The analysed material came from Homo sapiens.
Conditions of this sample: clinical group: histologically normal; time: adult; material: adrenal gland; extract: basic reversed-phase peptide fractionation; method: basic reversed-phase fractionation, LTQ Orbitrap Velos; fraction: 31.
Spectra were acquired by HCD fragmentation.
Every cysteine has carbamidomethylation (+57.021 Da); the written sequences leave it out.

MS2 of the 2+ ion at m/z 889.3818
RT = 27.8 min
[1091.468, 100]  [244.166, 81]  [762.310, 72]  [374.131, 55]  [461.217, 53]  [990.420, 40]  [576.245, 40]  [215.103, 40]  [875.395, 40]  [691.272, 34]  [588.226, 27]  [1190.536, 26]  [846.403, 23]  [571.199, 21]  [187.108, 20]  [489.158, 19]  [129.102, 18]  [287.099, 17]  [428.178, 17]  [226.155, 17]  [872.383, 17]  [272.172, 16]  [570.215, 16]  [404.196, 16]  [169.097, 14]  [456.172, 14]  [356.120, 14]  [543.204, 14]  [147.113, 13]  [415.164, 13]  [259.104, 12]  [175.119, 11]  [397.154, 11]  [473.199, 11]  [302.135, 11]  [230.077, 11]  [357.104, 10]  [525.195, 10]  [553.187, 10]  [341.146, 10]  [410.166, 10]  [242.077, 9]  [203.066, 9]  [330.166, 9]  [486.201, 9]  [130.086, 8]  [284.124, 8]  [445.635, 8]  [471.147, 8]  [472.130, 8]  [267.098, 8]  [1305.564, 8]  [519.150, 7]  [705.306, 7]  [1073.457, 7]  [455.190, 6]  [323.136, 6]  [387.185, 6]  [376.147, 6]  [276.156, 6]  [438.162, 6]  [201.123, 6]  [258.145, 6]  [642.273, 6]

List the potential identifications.
1) VDSGNDVTDIADDGCPK | 0.99

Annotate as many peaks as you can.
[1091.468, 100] [y10]  [244.166, 81] [y2]  [762.310, 72] [y7]  [374.131, 55] [DSGN internal]  [461.217, 53] [y4]  [990.420, 40] [y9]  [576.245, 40] [y5]  [215.103, 40] [b2]  [875.395, 40] [y8]  [691.272, 34] [y6]  [588.226, 27] [b6]  [1190.536, 26] [y11]  [846.403, 23] [?]  [571.199, 21] [b6-NH3]  [187.108, 20] [a2]  [489.158, 19] [?]  [129.102, 18] [y1-H2O]  [287.099, 17] [GND internal]  [428.178, 17] [?]  [226.155, 17] [y2-H2O]  [872.383, 17] [?]  [272.172, 16] [?]  [570.215, 16] [b6-H2O]  [404.196, 16] [y3]  [169.097, 14] [?]  [456.172, 14] [b5-NH3]  [356.120, 14] [?]  [543.204, 14] [?]  [147.113, 13] [y1]  [415.164, 13] [?]  [259.104, 12] [SGN internal]  [175.119, 11] [?]  [397.154, 11] [?]  [473.199, 11] [b5]  [302.135, 11] [b3]  [230.077, 11] [ND internal]  [357.104, 10] [?]  [525.195, 10] [?]  [553.187, 10] [?]  [341.146, 10] [b4-H2O]  [410.166, 10] [?]  [242.077, 9] [?]  [203.066, 9] [DS internal]  [330.166, 9] [TDI internal]  [486.201, 9] [?]  [130.086, 8] [y1-NH3]  [284.124, 8] [b3-H2O]  [445.635, 8] [?]  [471.147, 8] [?]  [472.130, 8] [?]  [267.098, 8] [?]  [1305.564, 8] [y12]  [519.150, 7] [?]  [705.306, 7] [?]  [1073.457, 7] [y10-H2O]  [455.190, 6] [b5-H2O]  [323.136, 6] [?]  [387.185, 6] [?]  [376.147, 6] [?]  [276.156, 6] [?]  [438.162, 6] [?]  [201.123, 6] [VT internal]  [258.145, 6] [?]  [642.273, 6] [?]

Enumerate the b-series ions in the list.
b2, b3, b5 and b6.